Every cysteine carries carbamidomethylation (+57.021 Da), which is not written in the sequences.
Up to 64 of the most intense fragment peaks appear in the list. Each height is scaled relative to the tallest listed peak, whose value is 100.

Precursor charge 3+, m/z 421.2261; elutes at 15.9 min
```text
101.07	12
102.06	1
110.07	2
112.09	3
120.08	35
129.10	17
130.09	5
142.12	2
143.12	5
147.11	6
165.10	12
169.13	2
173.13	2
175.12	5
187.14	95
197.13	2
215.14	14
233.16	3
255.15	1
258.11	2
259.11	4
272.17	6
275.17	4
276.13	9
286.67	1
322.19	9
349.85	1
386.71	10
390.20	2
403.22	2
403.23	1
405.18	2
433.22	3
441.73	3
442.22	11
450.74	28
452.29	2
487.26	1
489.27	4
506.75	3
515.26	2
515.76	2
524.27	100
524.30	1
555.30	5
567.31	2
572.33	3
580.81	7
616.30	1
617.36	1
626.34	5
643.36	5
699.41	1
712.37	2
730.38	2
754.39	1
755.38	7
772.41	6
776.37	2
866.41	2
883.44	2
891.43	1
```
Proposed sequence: TLFQEAGSRPR
Estimated confidence: secure
Modifications: none
Chemical formula: C54H88N18O17
Share of listed intensity explained: 81%
Backbone bonds with an ion: 8 of 10
Measured neutral mass: 1260.656 Da
Residues whose order the peaks leave open: G7-R9
Annotation: y1 (175.12), y2 (272.17), y5 (572.33), y5(2+) (286.67), y6 (643.36), y6(2+) (322.19), y7 (772.41), y7(2+) (386.71), y8(2+) (450.74), y9(2+) (524.27), y9(3+) (349.85), y10(2+) (580.81), b2 (215.14), y2-NH3 (255.15), y5-NH3 (555.30), y6-NH3 (626.34), y7-H2O (754.39), y7-NH3 (755.38), y8-NH3 (883.44), y8-H2O(2+) (441.73), y8-NH3(2+) (442.22), y9-H2O(2+) (515.26), y9-NH3(2+) (515.76), b2-H2O (197.13), a2 (187.14), int QE (258.11), int FQ (276.13), int FQE (405.18), immonium Q (101.07), immonium E (102.06), immonium R-NH3 (112.09), immonium F (120.08)

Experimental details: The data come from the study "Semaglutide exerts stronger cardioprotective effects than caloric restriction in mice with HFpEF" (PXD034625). Taxon: Mus musculus. Conditions of this sample: material: blood plasma. enzyme=trypsin. Fragmentation type: HCD.